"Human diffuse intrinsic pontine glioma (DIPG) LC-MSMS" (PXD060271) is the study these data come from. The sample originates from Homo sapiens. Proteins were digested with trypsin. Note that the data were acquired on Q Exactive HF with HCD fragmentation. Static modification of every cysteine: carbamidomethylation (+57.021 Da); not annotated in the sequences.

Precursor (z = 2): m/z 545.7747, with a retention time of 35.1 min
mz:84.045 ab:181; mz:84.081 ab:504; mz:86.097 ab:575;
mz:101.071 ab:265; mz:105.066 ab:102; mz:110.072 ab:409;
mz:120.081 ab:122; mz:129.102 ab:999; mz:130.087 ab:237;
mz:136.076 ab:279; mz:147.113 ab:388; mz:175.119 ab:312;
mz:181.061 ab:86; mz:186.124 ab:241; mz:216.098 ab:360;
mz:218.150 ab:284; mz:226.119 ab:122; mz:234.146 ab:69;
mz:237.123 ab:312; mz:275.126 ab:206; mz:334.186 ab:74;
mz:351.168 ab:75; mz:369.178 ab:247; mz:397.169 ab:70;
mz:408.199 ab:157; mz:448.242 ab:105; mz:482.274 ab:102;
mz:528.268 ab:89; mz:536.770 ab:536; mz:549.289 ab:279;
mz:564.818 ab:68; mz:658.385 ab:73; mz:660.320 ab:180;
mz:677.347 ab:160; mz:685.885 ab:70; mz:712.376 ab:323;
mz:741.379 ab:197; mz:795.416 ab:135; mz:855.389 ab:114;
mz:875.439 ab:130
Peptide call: QN[Deamidated]GLQTTEAK
Match confidence: firm
Could also be: none in contention
Modifications: deamidation on N2
Chemical formula: C44H75N13O19
Calculated monoisotopic mass: 1089.5302 Da
Error: +4.2 ppm
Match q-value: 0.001
From protein: Brain and acute leukemia cytoplasmic protein (BAALC, Q8WXS3)
Order taken from the database: Q1-L4, T7-E8
Peaks accounted for: 147.113 = y(1) | 218.150 = y(2) | 448.242 = y(4) | 549.289 = y(5) | 677.347 = y(6) | 129.102 = y(1)-H2O | 130.087 = y(1)-NH3 | 660.320 = y(6)-NH3 | 397.169 = b(4)-NH3 | 855.389 = b(8)-H2O | 101.071 = a(1) | 216.098 = a(2) | 536.770 = prec-H2O 2+ | 84.045 = imm(E-H2O) | 84.081 = imm(K-NH3) | 86.097 = imm(L/I)